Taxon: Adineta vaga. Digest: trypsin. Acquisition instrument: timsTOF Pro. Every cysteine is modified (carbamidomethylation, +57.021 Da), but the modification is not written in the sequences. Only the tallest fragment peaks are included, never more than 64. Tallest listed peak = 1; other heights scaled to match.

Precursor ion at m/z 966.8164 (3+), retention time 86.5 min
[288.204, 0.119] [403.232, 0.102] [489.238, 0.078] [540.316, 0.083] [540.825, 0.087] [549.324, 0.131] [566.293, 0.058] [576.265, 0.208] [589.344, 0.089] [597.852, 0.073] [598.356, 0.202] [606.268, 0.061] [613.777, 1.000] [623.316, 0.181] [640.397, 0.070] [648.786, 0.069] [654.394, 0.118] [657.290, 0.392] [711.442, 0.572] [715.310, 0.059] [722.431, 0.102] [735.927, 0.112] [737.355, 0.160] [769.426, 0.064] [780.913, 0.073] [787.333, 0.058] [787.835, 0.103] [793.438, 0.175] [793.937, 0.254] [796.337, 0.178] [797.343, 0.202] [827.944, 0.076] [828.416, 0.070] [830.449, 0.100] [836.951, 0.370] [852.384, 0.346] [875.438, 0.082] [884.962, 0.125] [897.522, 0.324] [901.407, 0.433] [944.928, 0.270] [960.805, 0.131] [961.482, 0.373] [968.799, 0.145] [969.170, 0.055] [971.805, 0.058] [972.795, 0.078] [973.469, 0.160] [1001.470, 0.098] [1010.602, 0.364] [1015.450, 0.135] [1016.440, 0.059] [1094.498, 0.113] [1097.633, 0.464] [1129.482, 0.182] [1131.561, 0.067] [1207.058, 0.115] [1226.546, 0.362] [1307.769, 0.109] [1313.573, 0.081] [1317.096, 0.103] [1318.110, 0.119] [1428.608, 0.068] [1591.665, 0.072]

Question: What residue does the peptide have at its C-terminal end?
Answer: R, arginine.

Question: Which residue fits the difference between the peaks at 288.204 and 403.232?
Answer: The residue matching the gap of 115.028 is aspartate (D), residue mass 115.027.

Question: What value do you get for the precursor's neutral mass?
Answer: From (m/z − 1.00728) × 3 we get 2897.427 Da.

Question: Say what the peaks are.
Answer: 288.204 = y2, 403.232 = y3, 489.238 = PIYD internal, 540.316 = b10-H2O 2+, 549.324 = b10 2+, 566.293 = y4, 576.265 = PIYDS internal, 589.344 = b11-NH3 2+, 597.852 = b11 2+, 598.356 = b6, 613.777 = y10 2+, 623.316 = y5, 648.786 = y11-NH3 2+, 654.394 = b12 2+, 657.290 = y11 2+, 711.442 = b7, 735.927 = b13 2+, 737.355 = y6, 787.333 = y13-H2O 2+, 787.835 = y13-NH3 2+, 793.438 = b14 2+, 793.937 = b14 2+ isotope, 796.337 = y13 2+, 827.944 = b15-H2O 2+, 836.951 = b15 2+, 852.384 = y7, 897.522 = b8, 901.407 = y15 2+, 944.928 = y16 2+, 960.805 = p-H2O 3+, 1001.470 = y17 2+, 1010.602 = b9, 1015.450 = y8, 1094.498 = y18 2+, 1097.633 = b10, 1129.482 = y9, 1226.546 = y10, 1307.769 = b12, 1313.573 = y11, 1428.608 = y12, 1591.665 = y13

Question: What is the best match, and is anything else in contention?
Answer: KLGADIIWLSPIYDSPNYDNGYDIR (almost certain)

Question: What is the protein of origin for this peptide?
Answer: Glycosyl hydrolase family 13 catalytic domain-containing protein (EDS130_LOCUS3052, A0A813QER8, Adineta ricciae), residues 75 to 99 (shared; other genes: 8).